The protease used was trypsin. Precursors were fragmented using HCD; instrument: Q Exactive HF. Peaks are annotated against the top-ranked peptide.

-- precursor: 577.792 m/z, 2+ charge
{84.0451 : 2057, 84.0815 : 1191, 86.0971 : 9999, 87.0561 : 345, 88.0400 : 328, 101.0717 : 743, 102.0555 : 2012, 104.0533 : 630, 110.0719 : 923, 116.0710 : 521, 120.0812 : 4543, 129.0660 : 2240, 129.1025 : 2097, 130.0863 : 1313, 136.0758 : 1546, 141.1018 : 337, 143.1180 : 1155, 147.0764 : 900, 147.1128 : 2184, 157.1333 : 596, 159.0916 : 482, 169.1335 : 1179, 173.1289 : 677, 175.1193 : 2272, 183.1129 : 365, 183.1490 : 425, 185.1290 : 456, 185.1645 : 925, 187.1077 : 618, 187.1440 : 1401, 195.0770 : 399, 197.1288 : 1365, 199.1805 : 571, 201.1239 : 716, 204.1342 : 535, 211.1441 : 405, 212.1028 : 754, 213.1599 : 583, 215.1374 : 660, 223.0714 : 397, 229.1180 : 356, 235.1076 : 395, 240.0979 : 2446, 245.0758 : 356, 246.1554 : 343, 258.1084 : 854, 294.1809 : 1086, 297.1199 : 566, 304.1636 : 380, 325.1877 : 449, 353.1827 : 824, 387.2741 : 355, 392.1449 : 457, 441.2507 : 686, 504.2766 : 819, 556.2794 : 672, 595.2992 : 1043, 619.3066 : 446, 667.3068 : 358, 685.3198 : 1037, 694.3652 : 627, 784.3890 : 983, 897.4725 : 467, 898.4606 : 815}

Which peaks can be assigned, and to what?
84.0451 is immonium E-H2O, 84.0815 is immonium K-NH3, 86.0971 is immonium L/I, 88.0400 is immonium D, 101.0717 is immonium Q, 102.0555 is a1+, 120.0812 is immonium F, 129.1025 is y1-H2O+, 130.0863 is y1-NH3+, 147.1128 is y1+, 185.1645 is int(LV-CO), 201.1239 is int(VE-CO), 213.1599 is int(LV), 229.1180 is int(VE), 240.0979 is b2-H2O+, 245.0758 is int(ED), 258.1084 is b2+, 294.1809 is y2+, 353.1827 is b3-H2O+, 392.1449 is int(EDF), 441.2507 is y3+, 556.2794 is y4+, 667.3068 is y5-H2O+, 685.3198 is y5+, 784.3890 is y6+, 897.4725 is y7+

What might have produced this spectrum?
1. EQLVEDFFK - secure